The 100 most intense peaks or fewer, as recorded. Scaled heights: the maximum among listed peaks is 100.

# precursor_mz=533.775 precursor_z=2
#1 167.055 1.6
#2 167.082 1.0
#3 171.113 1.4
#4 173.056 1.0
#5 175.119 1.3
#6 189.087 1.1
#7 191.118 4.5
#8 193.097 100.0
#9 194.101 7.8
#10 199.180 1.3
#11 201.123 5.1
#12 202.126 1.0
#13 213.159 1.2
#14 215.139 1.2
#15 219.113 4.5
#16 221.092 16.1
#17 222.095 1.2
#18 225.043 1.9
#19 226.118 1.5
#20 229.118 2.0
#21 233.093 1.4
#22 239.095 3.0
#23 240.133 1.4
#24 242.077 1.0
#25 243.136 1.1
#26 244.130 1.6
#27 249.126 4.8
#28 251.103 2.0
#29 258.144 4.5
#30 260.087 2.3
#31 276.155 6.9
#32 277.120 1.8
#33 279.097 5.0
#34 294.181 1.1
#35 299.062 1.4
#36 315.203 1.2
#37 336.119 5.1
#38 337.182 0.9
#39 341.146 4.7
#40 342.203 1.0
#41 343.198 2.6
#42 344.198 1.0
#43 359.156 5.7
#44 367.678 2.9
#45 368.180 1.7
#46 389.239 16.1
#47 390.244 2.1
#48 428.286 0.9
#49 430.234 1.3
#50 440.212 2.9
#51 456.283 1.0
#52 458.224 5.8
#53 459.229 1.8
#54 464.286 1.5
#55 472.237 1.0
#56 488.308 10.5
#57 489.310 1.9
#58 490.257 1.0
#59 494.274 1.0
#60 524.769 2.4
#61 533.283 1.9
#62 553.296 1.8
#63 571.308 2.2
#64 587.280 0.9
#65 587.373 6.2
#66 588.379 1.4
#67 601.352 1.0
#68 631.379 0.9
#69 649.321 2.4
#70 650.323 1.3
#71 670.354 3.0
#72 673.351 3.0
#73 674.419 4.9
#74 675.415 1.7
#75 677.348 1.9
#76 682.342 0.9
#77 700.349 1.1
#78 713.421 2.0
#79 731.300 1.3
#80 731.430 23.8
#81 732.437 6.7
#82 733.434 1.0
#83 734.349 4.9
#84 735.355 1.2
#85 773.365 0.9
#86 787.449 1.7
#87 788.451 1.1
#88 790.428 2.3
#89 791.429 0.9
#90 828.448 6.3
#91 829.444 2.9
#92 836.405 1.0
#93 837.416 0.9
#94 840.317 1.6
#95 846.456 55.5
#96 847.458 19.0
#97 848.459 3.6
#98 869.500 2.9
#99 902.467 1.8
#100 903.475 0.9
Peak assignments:
- 276.155: y2
- 389.239: y3
- 488.308: y4
- 587.373: y5
- 731.430: y7
- 846.456: y8
- 221.092: b2
- 336.119: b3
- 258.144: y2-H2O
- 713.421: y7-H2O
- 828.448: y8-H2O
- 193.097: a2
- 524.769: prec-H2O++
- 173.056: internal DG
- 213.159: internal VL
- 215.139: internal LE-CO
- 226.118: internal GSV-H2O
- 242.077: internal DGS-H2O
- 243.136: internal LE
- 244.130: internal GSV
- 251.103: internal YD-CO
- 260.087: internal DGS
- 279.097: internal YD
- 342.203: internal VLE
- 343.198: internal GSVV
- 359.156: internal DGSV
- 194.101: a2 13C
- 222.095: b2 13C
- 344.198: internal GSVV 13C
- 390.244: y3 13C
- 489.310: y4 13C
- 588.379: y5 13C
- 732.437: y7 13C
- 733.434: y7 13C2
- 847.458: y8 13C
- 848.459: y8 13C2
Rank 1: GYDGSVVLEK
Certainty: 0.99
Alternative assignments: none
PTMs: none; Molecular formula: C47H75N11O17; Bond coverage: 6 of 9; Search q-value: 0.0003; Protein's organism: Aquifex aeolicus; Cleavage: one end was not made by the enzyme; Order not fixed by the main ion series: G1-Y2, G4-S5, E9-K10

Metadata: Species: Aquifex aeolicus. For digestion, trypsin was used. Setup: Q Exactive, HCD.